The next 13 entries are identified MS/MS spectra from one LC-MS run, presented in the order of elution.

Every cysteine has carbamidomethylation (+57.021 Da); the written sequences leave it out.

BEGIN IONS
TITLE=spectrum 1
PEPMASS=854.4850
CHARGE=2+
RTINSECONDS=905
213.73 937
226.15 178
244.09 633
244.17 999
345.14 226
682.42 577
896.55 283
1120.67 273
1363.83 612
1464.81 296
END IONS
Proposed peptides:
1. NETPIEKPKKEVAPK	0.90
Peaks accounted for: y2 244.17; y8 896.55; y12 1363.83; y12++ 682.42; b2 244.09; b3 345.14; b13 1464.81; y2-H2O 226.15

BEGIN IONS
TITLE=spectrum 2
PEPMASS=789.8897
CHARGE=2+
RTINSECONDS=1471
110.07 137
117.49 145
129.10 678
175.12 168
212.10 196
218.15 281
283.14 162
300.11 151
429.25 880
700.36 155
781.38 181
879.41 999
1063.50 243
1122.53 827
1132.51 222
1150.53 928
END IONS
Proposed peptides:
1. CRITYANPSSPNAK	0.90
Peaks accounted for: y2 218.15; y4 429.25; y7 700.36; b7 879.41; b9 1063.50; b10 1150.53; y1-H2O 129.10; b2-NH3 300.11; b10-H2O 1132.51; a10 1122.53; precursor-NH3++ 781.38; int. NP 212.10; int. ANP 283.14

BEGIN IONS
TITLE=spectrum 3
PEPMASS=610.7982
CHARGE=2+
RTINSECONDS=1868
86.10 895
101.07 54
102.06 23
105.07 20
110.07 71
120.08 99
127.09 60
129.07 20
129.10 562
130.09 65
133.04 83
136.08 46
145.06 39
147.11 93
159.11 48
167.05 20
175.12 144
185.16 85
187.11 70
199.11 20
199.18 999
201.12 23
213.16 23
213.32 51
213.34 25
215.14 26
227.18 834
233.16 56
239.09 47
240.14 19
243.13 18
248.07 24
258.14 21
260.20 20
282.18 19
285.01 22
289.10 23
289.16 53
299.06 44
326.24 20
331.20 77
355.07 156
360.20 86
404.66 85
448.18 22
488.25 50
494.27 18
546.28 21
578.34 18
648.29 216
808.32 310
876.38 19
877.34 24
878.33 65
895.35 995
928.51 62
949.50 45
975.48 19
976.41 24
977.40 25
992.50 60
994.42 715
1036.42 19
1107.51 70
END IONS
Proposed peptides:
1. LLVSCCQANR	0.99
Peaks accounted for: y1 175.12; y2 289.16; y3 360.20; y4 488.25; y5 648.29; y6 808.32; y6++ 404.66; y7 895.35; y7++ 448.18; y8 994.42; y9 1107.51; b2 227.18; b3 326.24; y7-H2O 877.34; y7-NH3 878.33; y8-H2O 976.41; y8-NH3 977.40; a2 199.18; int. VS-CO 159.11; int. LV-CO 185.16; int. VS 187.11; int. LV 213.16; int. SC 248.07; int. CQ 289.10; immonium L/I 86.10; immonium Q 101.07; immonium C(cam) 133.04

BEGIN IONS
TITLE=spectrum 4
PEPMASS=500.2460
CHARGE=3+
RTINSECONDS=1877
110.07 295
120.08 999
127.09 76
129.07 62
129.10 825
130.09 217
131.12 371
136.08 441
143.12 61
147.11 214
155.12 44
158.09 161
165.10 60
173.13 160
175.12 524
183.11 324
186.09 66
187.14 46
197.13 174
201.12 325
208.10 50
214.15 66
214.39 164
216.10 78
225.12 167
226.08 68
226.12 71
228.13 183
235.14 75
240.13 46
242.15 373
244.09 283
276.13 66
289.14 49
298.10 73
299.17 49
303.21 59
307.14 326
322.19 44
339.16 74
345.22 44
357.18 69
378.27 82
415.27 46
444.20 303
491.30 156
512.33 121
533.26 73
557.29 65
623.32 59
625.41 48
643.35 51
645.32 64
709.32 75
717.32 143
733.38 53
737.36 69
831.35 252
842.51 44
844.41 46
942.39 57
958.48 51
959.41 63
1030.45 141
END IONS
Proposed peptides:
1. LQINAQNCIHCK	0.99
Peaks accounted for: y1 147.11; y2 307.14; y3 444.20; y4 557.29; y5 717.32; y6 831.35; y7 959.41; y8 1030.45; b2 242.15; y1-H2O 129.10; y1-NH3 130.09; y2-H2O 289.14; y7-NH3 942.39; b2-NH3 225.12; a2 214.15; int. INA 299.17; immonium H 110.07

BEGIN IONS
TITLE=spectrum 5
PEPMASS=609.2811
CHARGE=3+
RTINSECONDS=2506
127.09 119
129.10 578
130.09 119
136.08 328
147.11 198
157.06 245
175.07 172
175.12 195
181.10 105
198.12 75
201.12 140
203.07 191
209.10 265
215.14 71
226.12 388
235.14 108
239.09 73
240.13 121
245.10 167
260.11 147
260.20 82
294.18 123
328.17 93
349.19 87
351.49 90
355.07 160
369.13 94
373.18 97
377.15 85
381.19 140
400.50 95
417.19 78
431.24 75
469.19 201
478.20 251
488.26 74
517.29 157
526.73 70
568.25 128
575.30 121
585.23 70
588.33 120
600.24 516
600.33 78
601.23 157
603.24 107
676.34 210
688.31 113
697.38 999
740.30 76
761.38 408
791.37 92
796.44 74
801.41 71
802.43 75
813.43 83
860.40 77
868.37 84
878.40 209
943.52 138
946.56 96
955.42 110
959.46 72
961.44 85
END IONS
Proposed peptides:
1. SDIEKDIM[+15.9949]SDTSGHFK	0.99
Peaks accounted for: y1 147.11; y2 294.18; y3 431.24; y4 488.26; y5 575.30; y6 676.34; y7 791.37; y8 878.40; b2 203.07; b6 688.31; b7 801.41; y1-H2O 129.10; y1-NH3 130.09; y8-H2O 860.40; y9-CH4SO 961.44; a2 175.07

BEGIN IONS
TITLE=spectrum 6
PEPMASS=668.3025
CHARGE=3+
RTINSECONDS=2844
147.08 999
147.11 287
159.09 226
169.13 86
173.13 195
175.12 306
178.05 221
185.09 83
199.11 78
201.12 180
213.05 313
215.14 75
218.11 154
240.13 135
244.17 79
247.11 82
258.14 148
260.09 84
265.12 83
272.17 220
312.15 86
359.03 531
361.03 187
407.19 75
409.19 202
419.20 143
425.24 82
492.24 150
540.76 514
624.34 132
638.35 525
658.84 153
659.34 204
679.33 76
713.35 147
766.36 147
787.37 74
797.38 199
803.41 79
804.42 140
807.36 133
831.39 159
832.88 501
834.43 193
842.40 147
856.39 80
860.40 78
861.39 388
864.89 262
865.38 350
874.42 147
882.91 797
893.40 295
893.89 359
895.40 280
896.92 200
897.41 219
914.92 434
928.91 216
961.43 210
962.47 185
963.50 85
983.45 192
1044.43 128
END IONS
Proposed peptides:
1. FRDM[+15.9949]LSEFTERGQDGAQ	0.99
Peaks accounted for: y1 147.08; y2 218.11; y9 961.43; b3 419.20; b5 679.33; b6 766.36; b7 895.40; b13++ 807.36; b14++ 864.89; b15++ 893.40; b16++ 928.91; b14++ M+1 865.38

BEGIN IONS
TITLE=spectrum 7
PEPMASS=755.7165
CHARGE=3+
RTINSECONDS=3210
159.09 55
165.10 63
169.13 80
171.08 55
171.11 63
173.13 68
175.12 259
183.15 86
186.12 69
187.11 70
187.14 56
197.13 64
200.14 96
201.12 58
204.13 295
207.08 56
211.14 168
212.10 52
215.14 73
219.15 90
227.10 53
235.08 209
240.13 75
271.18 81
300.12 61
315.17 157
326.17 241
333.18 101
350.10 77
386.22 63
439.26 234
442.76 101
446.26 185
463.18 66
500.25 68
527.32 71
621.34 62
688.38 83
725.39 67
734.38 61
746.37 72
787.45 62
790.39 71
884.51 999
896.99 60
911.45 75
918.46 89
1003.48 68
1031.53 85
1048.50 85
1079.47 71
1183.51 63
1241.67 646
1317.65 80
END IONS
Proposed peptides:
1. M[+15.9949]SDIM[+15.9949]KESLDAKPVEILEGK	0.90
Peaks accounted for: y2 204.13; y3 333.18; y4 446.26; y6 688.38; y7 787.45; y8 884.51; y8++ 442.76; b2 235.08; b3 350.10; b4 463.18; y2-H2O 186.12; y2-NH3 187.11; y3-H2O 315.17; y5-H2O++ 271.18; b2-CH4SO 171.08; b9-CH4SO 1003.48; a2 207.08; precursor-CH4SO+++ 734.38; int. PV-CO 169.13; int. SL-CO 173.13; int. PV 197.13; int. AK 200.14; int. SL 201.12; int. PVE 326.17; int. PVEI 439.26

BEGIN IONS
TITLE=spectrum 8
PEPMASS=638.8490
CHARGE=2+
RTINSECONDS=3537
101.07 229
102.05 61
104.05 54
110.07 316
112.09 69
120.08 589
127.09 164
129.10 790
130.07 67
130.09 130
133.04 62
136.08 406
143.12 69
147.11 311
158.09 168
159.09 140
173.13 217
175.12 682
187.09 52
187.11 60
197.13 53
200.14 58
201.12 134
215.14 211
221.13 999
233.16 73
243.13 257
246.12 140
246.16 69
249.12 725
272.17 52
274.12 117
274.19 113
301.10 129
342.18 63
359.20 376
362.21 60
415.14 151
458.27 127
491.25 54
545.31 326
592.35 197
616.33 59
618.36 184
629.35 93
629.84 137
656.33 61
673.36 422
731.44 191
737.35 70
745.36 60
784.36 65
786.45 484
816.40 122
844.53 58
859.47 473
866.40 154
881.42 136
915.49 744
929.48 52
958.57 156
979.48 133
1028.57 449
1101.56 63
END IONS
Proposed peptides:
1. TFIELQSVPSR	0.99
Peaks accounted for: y1 175.12; y3 359.20; y4 458.27; y5 545.31; y6 673.36; y7 786.45; y8 915.49; y9 1028.57; b2 249.12; b3 362.21; b4 491.25; y1-NH3 158.09; y3-NH3 342.18; a2 221.13; precursor-H2O++ 629.84; int. SV 187.11; int. VP 197.13; int. IE-CO 215.14; int. IE 243.13; immonium Q 101.07; immonium E 102.05; immonium R-NH3 112.09; immonium F 120.08

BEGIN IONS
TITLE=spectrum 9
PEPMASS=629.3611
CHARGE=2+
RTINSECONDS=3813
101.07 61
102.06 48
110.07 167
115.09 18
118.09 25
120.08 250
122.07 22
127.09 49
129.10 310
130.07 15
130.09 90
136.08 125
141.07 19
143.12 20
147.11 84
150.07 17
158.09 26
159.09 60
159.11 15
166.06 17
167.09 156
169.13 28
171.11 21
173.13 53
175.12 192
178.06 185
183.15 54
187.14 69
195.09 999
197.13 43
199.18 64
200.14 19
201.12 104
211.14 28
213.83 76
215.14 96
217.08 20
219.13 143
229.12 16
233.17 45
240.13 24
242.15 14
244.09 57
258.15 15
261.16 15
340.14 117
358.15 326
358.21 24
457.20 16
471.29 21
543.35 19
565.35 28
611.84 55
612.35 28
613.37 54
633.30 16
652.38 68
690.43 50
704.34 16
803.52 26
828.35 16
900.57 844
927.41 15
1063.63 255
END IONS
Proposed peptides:
1. GHYPIFLAAIR	0.99
Peaks accounted for: y1 175.12; y6 690.43; y7 803.52; y8 900.57; y9 1063.63; b2 195.09; b3 358.15; y1-NH3 158.09; b3-H2O 340.14; a2 167.09; int. PI-CO 183.15; int. PI 211.14; int. PIFL 471.29; int. PIFLAA 613.37; immonium H 110.07; immonium F 120.08; immonium Y 136.08

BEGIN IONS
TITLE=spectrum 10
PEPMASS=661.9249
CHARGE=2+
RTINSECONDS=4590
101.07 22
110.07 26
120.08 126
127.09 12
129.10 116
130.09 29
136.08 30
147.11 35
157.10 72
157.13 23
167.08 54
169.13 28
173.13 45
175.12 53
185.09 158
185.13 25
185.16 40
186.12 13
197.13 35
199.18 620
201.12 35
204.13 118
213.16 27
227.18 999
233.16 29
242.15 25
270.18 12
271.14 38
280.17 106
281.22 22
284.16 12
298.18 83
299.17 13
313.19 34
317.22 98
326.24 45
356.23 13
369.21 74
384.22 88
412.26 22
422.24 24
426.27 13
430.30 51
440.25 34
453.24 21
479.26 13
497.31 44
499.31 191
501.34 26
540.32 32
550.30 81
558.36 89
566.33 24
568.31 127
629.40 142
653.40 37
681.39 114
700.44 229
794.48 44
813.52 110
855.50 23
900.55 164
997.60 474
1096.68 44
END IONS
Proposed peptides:
1. ILVPSIAAGAIIGK	0.99
Peaks accounted for: y1 147.11; y2 204.13; y3 317.22; y4 430.30; y5 501.34; y6 558.36; y7 629.40; y8 700.44; y9 813.52; y10 900.55; y11 997.60; y11++ 499.31; y12 1096.68; b2 227.18; b3 326.24; y1-H2O 129.10; y1-NH3 130.09; y2-H2O 186.12; a2 199.18; int. PS-CO 157.10; int. IA-CO 157.13; int. PS-H2O 167.08; int. VP-CO 169.13; int. SI-CO 173.13; int. PS 185.09; int. IA 185.13; int. LV-CO 185.16; int. VP 197.13; int. SI 201.12; int. LV 213.16; int. GAI 242.15; int. AAGA 271.14; int. PSI-H2O 280.17; int. VPS 284.16; int. PSI 298.18; int. IAAG 313.19; int. PSIA 369.21; int. PSIAA 440.25

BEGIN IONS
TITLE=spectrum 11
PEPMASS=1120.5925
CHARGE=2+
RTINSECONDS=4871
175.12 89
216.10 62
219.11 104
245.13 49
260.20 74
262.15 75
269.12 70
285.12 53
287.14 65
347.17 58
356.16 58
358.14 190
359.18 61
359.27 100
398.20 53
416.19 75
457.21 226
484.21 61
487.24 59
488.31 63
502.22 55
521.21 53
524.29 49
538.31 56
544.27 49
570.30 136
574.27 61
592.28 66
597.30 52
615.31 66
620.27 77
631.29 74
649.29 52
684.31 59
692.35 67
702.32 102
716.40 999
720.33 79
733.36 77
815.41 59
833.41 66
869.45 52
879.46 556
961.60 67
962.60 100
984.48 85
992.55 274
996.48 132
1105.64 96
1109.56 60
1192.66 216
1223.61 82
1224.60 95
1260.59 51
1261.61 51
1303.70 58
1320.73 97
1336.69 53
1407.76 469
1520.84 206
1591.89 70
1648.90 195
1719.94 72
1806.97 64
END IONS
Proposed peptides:
1. FAAGSSAGAISQSIIYPMEVLK	0.90
Peaks accounted for: y2 260.20; y3 359.27; y4 488.31; y6 716.40; y7 879.46; y8 992.55; y9 1105.64; y10 1192.66; y11 1320.73; y12 1407.76; y13 1520.84; y14 1591.89; y15 1648.90; y16 1719.94; y17 1806.97; b2 219.11; b4 347.17; b7 592.28; b8 649.29; b9 720.33; b10 833.41; y11-NH3 1303.70; b5-H2O 416.19; b7-H2O 574.27; b8-H2O 631.29; b9-H2O 702.32; b10-H2O 815.41; int. SQ 216.10; int. AAGS 287.14; int. PME 358.14; int. PMEV 457.21; int. PMEVL 570.30

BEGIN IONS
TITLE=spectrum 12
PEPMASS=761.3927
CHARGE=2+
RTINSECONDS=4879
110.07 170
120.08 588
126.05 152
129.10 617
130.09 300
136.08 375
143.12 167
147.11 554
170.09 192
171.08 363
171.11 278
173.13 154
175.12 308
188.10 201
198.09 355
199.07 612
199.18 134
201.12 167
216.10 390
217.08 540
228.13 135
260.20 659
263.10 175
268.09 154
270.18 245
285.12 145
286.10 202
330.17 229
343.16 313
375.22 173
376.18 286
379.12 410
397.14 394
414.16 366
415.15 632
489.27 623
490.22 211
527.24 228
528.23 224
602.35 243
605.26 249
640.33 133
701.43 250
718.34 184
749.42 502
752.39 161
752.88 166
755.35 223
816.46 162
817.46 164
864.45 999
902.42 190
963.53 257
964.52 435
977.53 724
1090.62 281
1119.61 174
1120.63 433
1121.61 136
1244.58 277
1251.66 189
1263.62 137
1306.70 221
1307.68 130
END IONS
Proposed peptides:
1. QSSELIDFINDIK	0.99
Peaks accounted for: y1 147.11; y2 260.20; y3 375.22; y4 489.27; y5 602.35; y6 749.42; y7 864.45; y8 977.53; y9 1090.62; y11 1306.70; b2 216.10; y1-H2O 129.10; y1-NH3 130.09; b2-H2O 198.09; b2-NH3 199.07; b3-H2O 285.12; b3-NH3 286.10; b4-H2O 414.16; b4-NH3 415.15; b5-H2O 527.24; b5-NH3 528.23; b6-H2O 640.33; b7-H2O 755.35; b8-H2O 902.42; b11-H2O 1244.58; a2 188.10; precursor-H2O++ 752.39; precursor-NH3++ 752.88; int. SE 217.08; int. IN 228.13; int. DF 263.10; int. SEL 330.17; int. IND 343.16; int. IDF 376.18; immonium F 120.08

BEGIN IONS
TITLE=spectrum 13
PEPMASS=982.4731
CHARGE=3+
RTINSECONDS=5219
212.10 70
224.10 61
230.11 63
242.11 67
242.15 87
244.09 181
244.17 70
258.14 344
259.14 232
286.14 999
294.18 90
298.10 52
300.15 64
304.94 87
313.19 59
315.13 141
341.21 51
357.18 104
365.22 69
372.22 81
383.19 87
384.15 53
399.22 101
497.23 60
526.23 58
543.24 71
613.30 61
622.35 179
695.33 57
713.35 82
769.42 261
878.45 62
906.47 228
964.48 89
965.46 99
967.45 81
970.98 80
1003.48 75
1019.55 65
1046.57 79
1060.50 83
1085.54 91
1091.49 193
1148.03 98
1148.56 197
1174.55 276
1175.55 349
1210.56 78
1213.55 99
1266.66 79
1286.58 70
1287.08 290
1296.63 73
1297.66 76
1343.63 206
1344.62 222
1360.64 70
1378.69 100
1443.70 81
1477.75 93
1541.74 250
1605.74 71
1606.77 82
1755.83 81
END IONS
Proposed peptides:
1. DGLLQDAIDANTLYM[+15.9949]M[+15.9949]EIHFGSLAFK	0.90
Peaks accounted for: y2 294.18; y3 365.22; y6 622.35; y7 769.42; y8 906.47; y9 1019.55; y13 1605.74; y16++ 967.45; y18++ 1060.50; b3 286.14; b4 399.22; b7 713.35; y13-CH4SO 1541.74; y24-NH3++ 1378.69; b7-H2O 695.33; b12-NH3 1210.56; a3 258.14; int. DAI 300.15; int. QDA 315.13; int. LQD 357.18

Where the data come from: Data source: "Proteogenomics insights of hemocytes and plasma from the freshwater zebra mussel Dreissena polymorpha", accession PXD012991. The sample is from Dreissena polymorpha. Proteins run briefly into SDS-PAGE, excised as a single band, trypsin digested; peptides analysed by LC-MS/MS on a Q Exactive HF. The proteins had been digested by trypsin.